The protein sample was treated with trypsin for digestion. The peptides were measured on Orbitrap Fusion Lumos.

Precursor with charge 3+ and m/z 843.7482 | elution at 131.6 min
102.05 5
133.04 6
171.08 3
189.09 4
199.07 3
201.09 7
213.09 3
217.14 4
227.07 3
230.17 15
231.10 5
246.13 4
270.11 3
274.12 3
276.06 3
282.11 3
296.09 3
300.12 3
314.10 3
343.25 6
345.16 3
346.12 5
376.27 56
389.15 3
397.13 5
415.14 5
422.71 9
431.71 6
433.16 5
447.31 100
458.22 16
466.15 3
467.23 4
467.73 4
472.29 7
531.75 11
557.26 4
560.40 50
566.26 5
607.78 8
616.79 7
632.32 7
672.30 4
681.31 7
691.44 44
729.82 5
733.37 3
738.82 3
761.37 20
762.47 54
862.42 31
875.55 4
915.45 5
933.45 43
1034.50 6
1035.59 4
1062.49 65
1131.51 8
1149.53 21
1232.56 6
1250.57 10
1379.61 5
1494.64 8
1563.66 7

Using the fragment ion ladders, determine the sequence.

The precursor at m/z 843.7482 with charge 3+ has a neutral mass of 2528.223 Da.

y ions: C-terminus first, starting mass water plus a proton (19.018):
y1 376.27: +357.25 = K(+229.16)
y2 447.31: +71.04 = A
y3 560.40: +113.09 = L/I
y4 691.44: +131.04 = M
y5 762.47: +71.03 = A
y6 875.55: +113.08 = L/I
y7 1035.59: +160.04 = C(+57.02)
From the last y ion up to MH+: 1493.64 = a stretch that the mass alone does not identify

The b series goes from the N-terminus, and its starting value is a proton (1.007):
b1 343.25: +342.24 = L/I with the terminal +229.16
b2 472.29: +129.04 = E
b3 632.32: +160.03 = C(+57.02)
b4 761.37: +129.05 = E
b5 862.42: +101.05 = T
b6 933.45: +71.03 = A
b7 1062.49: +129.04 = E
b8 1149.53: +87.04 = S
b9 1250.57: +101.04 = T
b10 1379.61: +129.04 = E
b11 1494.64: +115.03 = D

Calculated mass 2528.221 Da; matched peptide (tmt)-IEC(cam)ETAESTEDC(cam)IAMIAK(tmt). Caveat: nothing in these steps tells L from I.

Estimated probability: 99%
Fragment assignments:
mz,ion
102.05,Imm-E
133.04,Imm-C(cam)
171.08,int. ST-18
189.09,int. ST
201.09,int. AE
213.09,int. ET-18
230.17,cleaved tag
231.10,int. ET
246.13,int. C(cam)I-28
274.12,int. C(cam)I
276.06,int. DC(cam)
343.25,b1
345.16,int. C(cam)IA
346.12,int. TED
376.27,y1
389.15,int. DC(cam)I
433.16,int. STED
447.31,y2
472.29,b2
560.40,y3
632.32,b3
691.44,y4
733.37,a4
761.37,b4
762.47,y5
862.42,b5
875.55,y6
915.45,b6-18
933.45,b6
1034.50,a7
1035.59,y7
1062.49,b7
1131.51,b8-18
1149.53,b8
1232.56,b9-18
1250.57,b9
1379.61,b10
1494.64,b11